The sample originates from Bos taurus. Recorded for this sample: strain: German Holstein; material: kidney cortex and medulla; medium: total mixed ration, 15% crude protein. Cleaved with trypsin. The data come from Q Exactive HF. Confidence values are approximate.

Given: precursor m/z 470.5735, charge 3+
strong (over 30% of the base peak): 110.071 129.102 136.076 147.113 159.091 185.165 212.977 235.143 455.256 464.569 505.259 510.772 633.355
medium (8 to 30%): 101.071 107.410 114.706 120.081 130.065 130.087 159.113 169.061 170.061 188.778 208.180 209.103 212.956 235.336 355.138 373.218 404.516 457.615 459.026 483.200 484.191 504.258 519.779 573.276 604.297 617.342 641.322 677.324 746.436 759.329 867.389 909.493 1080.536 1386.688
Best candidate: QGWEYLKEQTK (firm)
Monoisotopic mass: 1408.6987 Da | Mass error: -0.0 ppm | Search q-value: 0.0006 | Source protein: MICOS complex subunit MIC13 (MICOS13, A0AAA9TCD6) | Organism: Bos taurus | Order taken from the database: G2-W3, E8-T10
Interpreted peaks:
101.071: a_1
129.102: y_1-18
130.087: y_1-17
136.076: imm. Y
147.113: y_1
159.091: imm. W
169.061: b_2-17
355.138: b_3-17
455.256: y_7^2+
464.569: prec-18^3+
483.200: b_4-18
484.191: b_4-17
505.259: y_4
510.772: y_8-18^2+
519.779: y_8^2+
573.276: b_9-17^2+
604.297: y_9-17^2+
633.355: y_5
641.322: y_10^2+
746.436: y_6
909.493: y_7